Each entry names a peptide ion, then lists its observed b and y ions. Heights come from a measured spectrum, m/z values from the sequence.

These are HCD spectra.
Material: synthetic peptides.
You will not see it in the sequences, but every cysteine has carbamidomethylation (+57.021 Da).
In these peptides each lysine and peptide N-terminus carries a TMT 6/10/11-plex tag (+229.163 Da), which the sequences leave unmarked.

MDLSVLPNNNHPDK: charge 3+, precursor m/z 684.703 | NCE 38
peak 294.6814 5 [y3++]; peak 361.2107 4 [b1]; peak 363.2108 6 [y4++]
peak 376.2757 45 [y1]; peak 476.2376 21 [b2]; peak 477.2538 4 [y6++]
peak 491.3027 13 [y2]; peak 582.8016 10 [y8++]; peak 588.3555 100 [y3]
peak 639.3436 2 [y9++]; peak 676.3537 36 [b4]; peak 725.4144 4 [y4]
peak 732.8770 1 [b11++]; peak 775.4221 40 [b5]; peak 839.4573 2 [y5]
peak 888.5062 37 [b6]; peak 953.5002 1 [y6]; peak 1099.6019 1 [b8]
peak 1164.5959 3 [y8]; peak 1213.6448 1 [b9]; peak 1327.6877 2 [b10]

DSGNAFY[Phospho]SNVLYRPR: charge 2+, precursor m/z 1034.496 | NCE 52
peak 175.1190 49 [y1]; peak 272.1717 46 [y2]; peak 345.1971 100 [b1]
peak 428.2728 1 [y3]; peak 432.2292 21 [b2]; peak 489.2506 24 [b3]
peak 603.2936 63 [b4]; peak 674.3307 40 [b5]; peak 821.3991 17 [b6]

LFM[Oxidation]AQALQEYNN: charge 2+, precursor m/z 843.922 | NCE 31
peak 133.0608 9 [y1]; peak 247.1037 42 [y2]; peak 343.2543 9 [b1]
peak 410.1670 15 [y3]; peak 490.3227 7 [b2]; peak 539.2096 5 [y4]
peak 637.3581 17 [b3]; peak 667.2682 3 [y5]; peak 708.3952 17 [b4]
peak 780.3522 1 [y6]; peak 836.4538 48 [b5]; peak 907.4909 100 [b6]
peak 1020.5750 88 [b7]; peak 1148.6335 41 [b8]; peak 1277.6761 46 [b9]
peak 1440.7395 12 [b10]

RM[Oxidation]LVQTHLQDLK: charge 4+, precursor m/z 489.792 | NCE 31
peak 193.6393 6 [b1++]; peak 245.1835 6 [y2++]; peak 361.8835 34 [y7+++]
peak 366.7263 6 [y4++]; peak 371.2130 23 [b7+++]; peak 376.2757 66 [y1]
peak 408.9077 6 [b8+++]; peak 423.2683 6 [y5++]; peak 437.2625 6 [b5++]
peak 451.5938 17 [b9+++]; peak 487.7864 20 [b6++]; peak 489.3598 100 [y2]
peak 489.9362 49 [b10+++]; peak 542.3217 37 [y7++]; peak 556.3158 83 [b7++]
peak 604.3867 89 [y3]; peak 606.3509 6 [y8++]; peak 612.8578 20 [b8++]
peak 655.8851 3 [y9++]; peak 732.4453 49 [y4]; peak 734.4006 9 [b10++]
peak 845.5294 6 [y5]; peak 974.5654 6 [b6]

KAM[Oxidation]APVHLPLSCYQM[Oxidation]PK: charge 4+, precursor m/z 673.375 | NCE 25
peak 237.1679 10 [y2++]; peak 310.6856 8 [y3++]; peak 374.7149 8 [y4++]
peak 376.2757 6 [y1]; peak 403.9108 6 [b7+++]; peak 441.6055 6 [b8+++]
peak 456.2466 6 [y5++]; peak 473.3285 100 [y2]; peak 473.9564 2 [b9+++]
peak 511.6511 12 [b10+++]; peak 536.2618 4 [y6++]; peak 536.8331 4 [b6++]
peak 540.6617 6 [b11+++]; peak 594.0053 12 [b12+++]; peak 605.3625 25 [b7++]
peak 620.3639 27 [y3]; peak 648.3597 21 [b13+++]; peak 661.9046 38 [b8++]
peak 684.8463 21 [y9++]; peak 691.0460 73 [b14+++]; peak 740.0577 71 [b15+++]
peak 741.3883 4 [y10++]; peak 748.4225 15 [y4]; peak 766.9730 6 [b10++]
peak 810.4890 4 [b11++]; peak 890.5043 4 [b12++]; peak 911.4858 6 [y5]
peak 972.0360 10 [b13++]; peak 1036.0653 8 [b14++]; peak 1071.5165 2 [y6]
peak 1109.5830 2 [b15++]; peak 1158.5485 4 [y7]

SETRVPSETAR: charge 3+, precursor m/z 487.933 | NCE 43
peak 175.1190 74 [y1]; peak 246.1561 7 [y2]; peak 317.2022 20 [b1]
peak 330.6692 17 [y6++]; peak 347.2037 22 [y3]; peak 352.2004 45 [b4++]
peak 401.7346 5 [b5++]; peak 446.2448 46 [b2]; peak 476.2463 7 [y4]
peak 493.7770 12 [b7++]; peak 508.7778 46 [y9++]; peak 547.2925 22 [b3]
peak 558.2983 32 [b8++]; peak 563.2784 33 [y5]; peak 573.2991 4 [y10++]
peak 608.8222 12 [b9++]; peak 660.3311 100 [y6]; peak 759.3995 23 [y7]

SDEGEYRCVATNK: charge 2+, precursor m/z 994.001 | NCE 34
peak 317.2022 3 [b1]; peak 376.2757 14 [y1]; peak 432.2292 17 [b2]
peak 490.3187 5 [y2]; peak 561.2718 10 [b3]; peak 591.3663 8 [y3]
peak 620.8371 26 [y8++]; peak 662.4034 10 [y4]; peak 713.8691 35 [y10++]
peak 747.3358 17 [b5]; peak 778.3904 100 [y11++]; peak 806.3672 6 [b12++]
peak 835.9039 6 [y12++]; peak 921.5025 8 [y6]; peak 1066.5002 4 [b7]
peak 1240.6670 9 [y8]

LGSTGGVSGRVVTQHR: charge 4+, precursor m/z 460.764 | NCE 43
peak 175.1190 69 [y1]; peak 312.1779 13 [y2]; peak 343.2543 44 [b1]
peak 347.1967 1 [y9+++]; peak 370.2141 1 [y6++]; peak 400.2757 76 [b2]
peak 440.2365 11 [y3]; peak 448.2647 2 [y7++]; peak 476.7754 15 [y8++]
peak 487.3078 48 [b3]; peak 520.2914 100 [y9++]; peak 541.2841 23 [y4]
peak 551.3143 5 [b10++]; peak 569.8256 13 [y10++]; peak 588.3555 10 [b4]
peak 598.3364 24 [y11++]; peak 626.8471 38 [y12++]; peak 640.3525 18 [y5]
peak 645.3769 12 [b5]; peak 677.3709 3 [y13++]; peak 702.3984 21 [b6]
peak 739.4210 15 [y6]; peak 749.3976 2 [y15++]

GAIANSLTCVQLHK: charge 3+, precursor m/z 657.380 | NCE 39
peak 257.1710 35 [y2++]; peak 287.1917 3 [b1]; peak 313.7130 5 [y3++]
peak 358.2288 18 [b2]; peak 376.2757 100 [y1]; peak 377.7423 4 [y4++]
peak 427.2765 4 [y5++]; peak 471.3128 34 [b3]; peak 507.2918 4 [y6++]
peak 513.3347 98 [y2]; peak 542.3500 32 [b4]; peak 626.4187 41 [y3]
peak 656.3929 40 [b5]; peak 657.8737 26 [y9++]; peak 743.4249 53 [b6]
peak 754.4773 23 [y4]; peak 842.4743 2 [y13++]; peak 853.5457 8 [y5]
peak 856.5090 18 [b7]; peak 957.5566 14 [b8]; peak 1013.5764 11 [y6]
peak 1114.6240 6 [y7]; peak 1117.5873 6 [b9]; peak 1216.6558 3 [b10]
peak 1314.7401 2 [y9]

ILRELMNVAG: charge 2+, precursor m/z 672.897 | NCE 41
peak 147.0764 10 [y2]; peak 246.1448 2 [y3]; peak 343.2543 13 [b1]
peak 427.7867 9 [b5++]; peak 456.3383 9 [b2]; peak 493.3069 19 [b6++]
peak 550.3284 100 [b7++]; peak 599.8626 15 [b8++]; peak 612.4395 3 [b3]
peak 635.3812 7 [b9++]; peak 741.4821 3 [b4]; peak 854.5661 5 [b5]
peak 889.4560 1 [y8]; peak 985.6066 6 [b6]; peak 1002.5401 5 [y9]
peak 1099.6495 19 [b7]

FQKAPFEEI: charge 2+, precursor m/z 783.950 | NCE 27
peak 132.1019 2 [y1]; peak 377.2386 15 [b1]; peak 467.2997 31 [b4++]
peak 505.2972 8 [b2]; peak 515.8261 7 [b5++]; peak 589.3604 28 [b6++]
peak 634.3083 16 [y5]; peak 653.8817 69 [b7++]; peak 705.3454 5 [y6]
peak 718.4030 100 [b8++]; peak 862.5551 8 [b3]; peak 933.5922 17 [b4]
peak 1062.6033 5 [y7]; peak 1190.6619 9 [y8]